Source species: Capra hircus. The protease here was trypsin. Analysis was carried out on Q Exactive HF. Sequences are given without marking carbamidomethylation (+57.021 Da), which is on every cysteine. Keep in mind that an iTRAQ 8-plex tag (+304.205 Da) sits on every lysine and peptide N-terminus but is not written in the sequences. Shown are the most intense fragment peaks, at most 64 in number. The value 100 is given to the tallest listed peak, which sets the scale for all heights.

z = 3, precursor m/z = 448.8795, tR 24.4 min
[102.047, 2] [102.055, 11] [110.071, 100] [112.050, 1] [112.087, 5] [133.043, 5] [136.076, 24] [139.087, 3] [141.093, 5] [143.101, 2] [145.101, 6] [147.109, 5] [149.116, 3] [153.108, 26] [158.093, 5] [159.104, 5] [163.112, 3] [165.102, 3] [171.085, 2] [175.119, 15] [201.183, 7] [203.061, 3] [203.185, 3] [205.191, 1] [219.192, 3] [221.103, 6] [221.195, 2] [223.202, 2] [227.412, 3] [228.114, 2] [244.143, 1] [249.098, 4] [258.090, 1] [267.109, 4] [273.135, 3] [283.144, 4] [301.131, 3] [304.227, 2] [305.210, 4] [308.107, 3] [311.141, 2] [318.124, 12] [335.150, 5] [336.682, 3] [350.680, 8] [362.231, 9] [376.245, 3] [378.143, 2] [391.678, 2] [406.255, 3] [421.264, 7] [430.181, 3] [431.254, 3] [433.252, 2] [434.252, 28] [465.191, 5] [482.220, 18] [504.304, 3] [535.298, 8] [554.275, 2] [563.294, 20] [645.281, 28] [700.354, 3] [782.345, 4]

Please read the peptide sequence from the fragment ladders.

The 3+ precursor at m/z 448.8795 corresponds to a neutral mass of 1343.617 Da.

y series, C-terminal end first, starting from the mass of water plus a proton (19.018):
y1 175.119: +156.101 = R
y2 335.150: +160.031 = C(+57.02)
y3 482.220: +147.070 = F
y4 645.281: +163.061 = Y
y5 782.345: +137.064 = H
From the last y ion up to MH+: 562.28 = perhaps E + E, after taking off the terminal +304.21

Reading from the N-terminal end, the b series starts at a proton (1.007):
b1 434.252: +433.245 = E with the terminal +304.21
b2 563.294: +129.042 = E
b3 700.354: +137.060 = H

Sequence matched: EEHYFCR (theoretical mass 1343.624 Da).

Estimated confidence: very high
Peak annotations: Imm-E at 102.055, Imm-H at 110.071, Imm-R-17 at 112.087, Imm-C(cam) at 133.043, Imm-Y at 136.076, y_1-17 at 158.093, y_1 at 175.119, int EH-18 at 249.098, int EH at 267.109, int HY-28 at 273.135, int YF-28 at 283.144, int HY at 301.131, cleaved tag at 305.210, int FC at 308.107, int YF at 311.141, y_2-17 at 318.124, y_2 at 335.150, b_3(2+) at 350.680, y_5(2+) at 391.678, a_1 at 406.255, b_1 at 434.252, y_3-17 at 465.191, y_3 at 482.220, a_2 at 535.298, b_2 at 563.294, y_4 at 645.281, b_3 at 700.354, y_5 at 782.345